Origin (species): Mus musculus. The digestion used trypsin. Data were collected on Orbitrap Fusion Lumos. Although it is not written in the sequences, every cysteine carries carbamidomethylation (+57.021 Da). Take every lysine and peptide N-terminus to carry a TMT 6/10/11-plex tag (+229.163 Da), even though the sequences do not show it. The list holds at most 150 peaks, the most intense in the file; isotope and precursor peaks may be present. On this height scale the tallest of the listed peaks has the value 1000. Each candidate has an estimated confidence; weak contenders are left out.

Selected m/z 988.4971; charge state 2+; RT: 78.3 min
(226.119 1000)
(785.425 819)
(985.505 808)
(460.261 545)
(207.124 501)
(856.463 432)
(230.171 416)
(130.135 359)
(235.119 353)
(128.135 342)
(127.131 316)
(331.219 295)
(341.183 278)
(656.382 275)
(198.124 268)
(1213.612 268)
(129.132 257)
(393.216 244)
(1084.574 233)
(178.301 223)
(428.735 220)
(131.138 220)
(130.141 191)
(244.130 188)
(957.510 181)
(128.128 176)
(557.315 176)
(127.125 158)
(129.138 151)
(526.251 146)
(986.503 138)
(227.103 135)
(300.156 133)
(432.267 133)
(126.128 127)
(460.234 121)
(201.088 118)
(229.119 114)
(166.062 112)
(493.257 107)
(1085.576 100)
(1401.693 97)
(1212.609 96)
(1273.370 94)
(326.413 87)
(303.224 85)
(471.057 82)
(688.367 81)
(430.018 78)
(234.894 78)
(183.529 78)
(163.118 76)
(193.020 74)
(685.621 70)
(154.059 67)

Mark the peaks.
126.13 → reporter
127.13 → reporter
127.13 → reporter
128.13 → reporter
128.14 → reporter
129.13 → reporter
129.14 → reporter
130.14 → reporter
130.14 → reporter
131.14 → reporter
201.09 → int(EA)
207.12 → int(PH-CO)
226.12 → y2-H2O
227.10 → y2-NH3
229.12 → int(VE)
230.17 → intact tag
235.12 → int(PH)
244.13 → y2
300.16 → int(VEA)
303.22 → a1
331.22 → b1
341.18 → y3
432.27 → a2
460.23 → y4-H2O
460.26 → b2
526.25 → int(PVEAE)
557.32 → b3
656.38 → b4
785.43 → b5
856.46 → b6
957.51 → a7
985.51 → b7
986.50 → b7 iso1
1084.57 → b8
1085.58 → b8 iso1
1213.61 → b9
1401.69 → b11

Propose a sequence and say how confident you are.
TEPVEAEVESTPHPQP [secure]

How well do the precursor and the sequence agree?
Taking 988.4941 as the calculated m/z, the error equals +3.0 ppm.

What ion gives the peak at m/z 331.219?
The ion b1 gives the peak at m/z 331.219; it corresponds to the first residue (T), charge 1+.

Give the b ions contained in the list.
b1, b2, b3, b4, b5, b6, b7, b8, b9 and b11.